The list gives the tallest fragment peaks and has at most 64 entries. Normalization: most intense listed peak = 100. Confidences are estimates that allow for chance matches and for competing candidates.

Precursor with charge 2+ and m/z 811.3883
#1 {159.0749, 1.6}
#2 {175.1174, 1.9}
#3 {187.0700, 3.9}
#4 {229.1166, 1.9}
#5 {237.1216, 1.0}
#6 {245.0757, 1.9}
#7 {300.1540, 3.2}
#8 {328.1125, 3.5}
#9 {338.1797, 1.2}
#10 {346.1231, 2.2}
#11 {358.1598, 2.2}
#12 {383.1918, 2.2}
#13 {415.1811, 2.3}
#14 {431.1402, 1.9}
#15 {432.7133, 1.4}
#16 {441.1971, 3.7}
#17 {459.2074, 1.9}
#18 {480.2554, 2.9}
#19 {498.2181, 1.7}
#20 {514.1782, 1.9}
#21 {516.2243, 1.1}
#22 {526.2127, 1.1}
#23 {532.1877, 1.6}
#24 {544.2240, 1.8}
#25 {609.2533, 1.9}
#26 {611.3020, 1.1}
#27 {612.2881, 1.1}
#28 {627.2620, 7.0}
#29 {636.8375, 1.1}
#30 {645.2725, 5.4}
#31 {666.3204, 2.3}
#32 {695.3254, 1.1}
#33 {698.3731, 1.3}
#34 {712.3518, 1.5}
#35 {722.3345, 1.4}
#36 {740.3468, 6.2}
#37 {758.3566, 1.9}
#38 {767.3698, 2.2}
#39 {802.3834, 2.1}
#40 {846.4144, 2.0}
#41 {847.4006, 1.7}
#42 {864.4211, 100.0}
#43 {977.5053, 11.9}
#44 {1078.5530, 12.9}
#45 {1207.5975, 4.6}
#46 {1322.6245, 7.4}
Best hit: GEIDETIPTGEAAYR
Confidence: 0.99
Modifications: none
Molecular formula: C69H108N18O27
Monoisotopic mass: 1620.7631 Da
Mass error: -0.7 ppm
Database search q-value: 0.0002
Observed mass: 1620.762 Da
Residues the ladder does not order: G1-E2, G10-E11
Explained peaks: y8 864.4211, y10 1078.5530, y9 977.5053, y12 1322.6245, b6-H2O 627.2620, b7-H2O 740.3468, b6 645.2725, y11 1207.5975, b2 187.0700, int(DET-H2O) 328.1125, b3 300.1540, y4 480.2554, y6 666.3204, b4 415.1811, int(EID) 358.1598, int(DET) 346.1231, y7 767.3698, prec-H2O++ 802.3834, y8-H2O 846.4144, int(ID) 229.1166, int(IDET) 459.2074, b7 758.3566, int(DE) 245.0757, y1 175.1174, b5 544.2240, y8-NH3 847.4006, a2 159.0749, y8++ 432.7133, y2 338.1797, b5-H2O 526.2127

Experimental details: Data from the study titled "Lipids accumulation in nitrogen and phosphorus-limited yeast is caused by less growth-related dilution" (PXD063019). Organisms in this study: Yarrowia lipolytica and Rhodotorula toruloides. Conditions of this sample: strain: IFO0880; material: cells; method: label-free data-dependent acquisition, Orbitrap Fusion Lumos. Digestion enzyme: trypsin. The method of fragmentation was HCD.